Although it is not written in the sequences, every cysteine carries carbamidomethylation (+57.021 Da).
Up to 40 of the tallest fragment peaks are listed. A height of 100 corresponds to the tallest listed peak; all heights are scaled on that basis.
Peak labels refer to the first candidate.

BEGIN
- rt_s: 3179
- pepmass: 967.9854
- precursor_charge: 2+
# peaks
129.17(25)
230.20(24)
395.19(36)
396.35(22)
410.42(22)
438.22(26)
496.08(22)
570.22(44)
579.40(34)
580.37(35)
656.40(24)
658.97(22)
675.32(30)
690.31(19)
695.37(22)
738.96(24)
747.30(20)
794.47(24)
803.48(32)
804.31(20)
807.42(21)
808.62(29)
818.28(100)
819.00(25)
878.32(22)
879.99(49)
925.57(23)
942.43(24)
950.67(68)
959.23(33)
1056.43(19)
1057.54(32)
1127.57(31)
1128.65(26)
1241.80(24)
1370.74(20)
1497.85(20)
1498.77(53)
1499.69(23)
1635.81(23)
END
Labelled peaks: 818.28 = y15^2 | 879.99 = y17-18^2 | 959.23 = p-18^2 | 1127.57 = y10 or b12 | 808.62 = y7 or b9 | 438.22 = b5 | 129.17 = y1-18 | 230.20 = b3 | 695.37 = b8 | 1497.85 = y14 | 1056.43 = y9
Peptide call: SAAAHGAELAFTYQGEALK, fairly high, 90%
Modifications: none; Elemental formula: C86H131N23O28; Theoretical neutral mass: 1933.9534 Da; Intensity explained: 32%; Backbone bonds with an ion: 5 of 18; Source protein: Enoyl-[acyl-carrier-protein] reductase [NADH] (Mchl_4661, B7KQ42); Precursor neutral mass: 1933.956 Da; Order taken from the database: S1-A3, G6-E8, L9-A10, F11-K19

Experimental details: The sample is from Methylorubrum extorquens PA1. Experimental condition: strain: PA1; material: bacterial cells. Digestion enzyme: trypsin. The instrument was Orbitrap Fusion, and the fragmentation method was HCD. Fragment m/z values are accurate only to about 0.5.